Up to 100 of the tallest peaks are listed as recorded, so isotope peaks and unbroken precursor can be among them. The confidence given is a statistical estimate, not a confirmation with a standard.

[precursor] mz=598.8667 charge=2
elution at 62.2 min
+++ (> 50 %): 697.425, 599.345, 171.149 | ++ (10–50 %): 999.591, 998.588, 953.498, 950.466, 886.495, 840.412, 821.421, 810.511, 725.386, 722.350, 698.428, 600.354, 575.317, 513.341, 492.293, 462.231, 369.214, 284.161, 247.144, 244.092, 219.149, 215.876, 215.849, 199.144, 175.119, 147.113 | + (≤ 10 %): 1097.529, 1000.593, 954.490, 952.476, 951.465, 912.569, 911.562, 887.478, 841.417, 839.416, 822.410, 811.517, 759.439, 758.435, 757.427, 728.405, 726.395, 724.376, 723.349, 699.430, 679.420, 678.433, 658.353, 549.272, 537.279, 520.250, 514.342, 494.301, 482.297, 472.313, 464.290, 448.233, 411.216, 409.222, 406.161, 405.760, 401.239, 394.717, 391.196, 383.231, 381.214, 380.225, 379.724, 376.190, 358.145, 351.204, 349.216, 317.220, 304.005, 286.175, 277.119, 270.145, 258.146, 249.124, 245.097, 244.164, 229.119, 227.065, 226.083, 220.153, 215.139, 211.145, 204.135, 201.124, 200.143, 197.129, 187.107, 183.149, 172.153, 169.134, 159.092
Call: VVSTLPSPVLGK
Probability correct: 99%
Molecular formula: C55H97N13O16
Theoretical neutral mass: 1195.7176 Da
Residues the ladder does not order: P6-S7, P8-V9
Labelled peaks:
mz,ion
147.113,y1
171.149,a2
172.153,a2 13C
187.107,y2-NH3
199.144,b2
204.135,y2
284.161,internal-SPV
286.175,b3
317.220,y3
349.216,y7++
369.214,b4-H2O
381.214,internal-PSPV
401.239,internal-VSTL
405.760,y8++
482.297,b5-H2O
494.301,internal-PSPVL
513.341,y5
514.342,y5 13C
679.420,y7-H2O
697.425,y7
698.428,y7 13C
699.430,y7 13C2
810.511,y8
811.517,y8 13C
911.562,y9
912.569,y9 13C
998.588,y10
999.591,y10 13C
1000.593,y10 13C2
Probably co-isolated: VFEVM[+15.9949]LATDR (2+, m/z 598.80): y1 175.119, b2 247.144, b3 376.190, y3 391.196, y4 462.231, y5 575.317, y6 722.350, y7 821.421, y8 950.466, y9 1097.529

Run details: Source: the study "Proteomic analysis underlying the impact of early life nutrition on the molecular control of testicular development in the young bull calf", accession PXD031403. The sample analysed here came from Bos taurus. Sample conditions: material: testes parenchyma. The sample was digested using trypsin. Acquisition: HCD on Q Exactive.